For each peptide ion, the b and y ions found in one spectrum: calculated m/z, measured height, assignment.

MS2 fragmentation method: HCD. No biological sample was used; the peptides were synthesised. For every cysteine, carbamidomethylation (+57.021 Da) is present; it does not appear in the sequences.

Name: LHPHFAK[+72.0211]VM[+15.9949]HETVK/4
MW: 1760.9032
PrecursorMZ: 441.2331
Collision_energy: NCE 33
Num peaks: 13
147.113 571 y1
243.135 86 b4++
246.181 110 y2
251.150 999 b2
347.229 328 y3
452.245 72 b7++
472.243 115 y11+++
476.271 131 y4
485.262 86 b4
506.250 74 b12+++
565.797 106 y9++
613.330 225 y5
707.861 87 y11++

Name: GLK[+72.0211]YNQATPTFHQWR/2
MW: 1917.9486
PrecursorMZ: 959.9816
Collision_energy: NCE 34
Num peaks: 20
171.113 67 b2
175.119 152 y1
361.198 140 y2
371.229 636 b3
486.246 30 y7++
489.257 168 y3
534.292 45 b4
626.316 226 y4
648.335 38 b5
773.384 83 y5
776.394 25 b6
874.432 80 y6
931.471 24 y14++
971.485 999 y7
1072.532 474 y8
1143.569 493 y9
1146.579 22 b10
1271.628 264 y10
1385.671 317 y11
1548.734 260 y12

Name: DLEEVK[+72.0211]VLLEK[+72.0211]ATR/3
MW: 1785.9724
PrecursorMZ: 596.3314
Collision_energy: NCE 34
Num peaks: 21
175.119 135 y1
229.118 269 b2
274.164 53 y4++
276.167 151 y2
338.685 26 y5++
347.204 284 y3
358.161 163 b3
393.698 44 b6++
395.227 59 y6++
487.203 196 b4
547.320 455 y4
586.272 200 b5
676.362 942 y5
786.388 285 b6
789.446 999 y6
885.456 97 b7
902.531 730 y7
998.540 32 b8
1001.599 388 y8
1201.715 63 y9
1300.783 17 y10

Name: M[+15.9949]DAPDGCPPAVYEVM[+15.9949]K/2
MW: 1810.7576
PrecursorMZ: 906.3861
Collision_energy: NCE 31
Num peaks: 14
147.113 393 y1
263.070 999 b2
294.148 183 y2
334.107 907 b3
393.217 97 y3
522.259 173 y4
525.270 144 y9++
546.186 44 b5
603.208 20 b6
685.323 212 y5
784.391 42 y6
952.481 140 y8
1049.534 869 y9
1266.586 82 y11

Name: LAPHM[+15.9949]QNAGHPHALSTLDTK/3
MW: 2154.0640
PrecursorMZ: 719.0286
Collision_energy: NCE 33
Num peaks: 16
147.113 268 y1
185.128 171 b2
248.160 999 y2
363.187 117 y3
493.269 173 y9++
541.796 667 y10++
654.307 128 b12++
777.435 198 y7
848.472 300 y8
868.923 202 y16++
937.452 152 y17++
954.463 107 b18++
985.531 229 y9
985.979 119 y18++
1082.584 443 y10
1276.664 91 y12

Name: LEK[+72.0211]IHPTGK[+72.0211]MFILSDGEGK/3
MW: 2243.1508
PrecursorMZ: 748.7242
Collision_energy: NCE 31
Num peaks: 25
147.113 352 y1
204.134 177 y2
243.134 360 b2
253.116 14 y5++
347.200 107 b5++
390.198 314 y4
443.250 487 b3
505.225 82 y5
574.819 386 b9++
592.257 663 y6
640.339 39 b10++
693.393 240 b5
705.341 999 y7
818.425 773 y8
891.493 22 b7
948.515 57 b8
965.494 653 y9
1001.519 385 y17++
1148.631 214 b9
1279.672 207 b10
1353.672 17 y12
1426.740 44 b11
1539.824 41 b12
1551.772 73 y14
1688.831 37 y15

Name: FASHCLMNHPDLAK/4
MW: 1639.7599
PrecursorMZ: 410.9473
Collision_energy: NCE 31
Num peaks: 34
147.113 999 y1
218.150 210 y2
219.113 150 b2
222.106 94 b4++
272.160 451 y5++
302.121 6 b5++
331.234 319 y3
340.690 149 y6++
358.663 19 b6++
397.711 59 y7++
400.195 58 y10+++
437.518 38 b11+++
443.204 34 b4
445.881 379 y11+++
446.261 146 y4
463.232 251 y8++
474.892 415 y12+++
481.205 19 b8++
498.571 533 y13+++
519.774 65 y9++
543.314 856 y5
549.734 6 b9++
599.789 238 y10++
655.774 59 b11++
668.318 92 y11++
680.373 79 y6
711.834 44 y12++
712.316 13 b12++
716.318 30 b6
794.416 87 y7
847.359 30 b7
925.456 87 y8
961.402 38 b8
1038.540 10 y9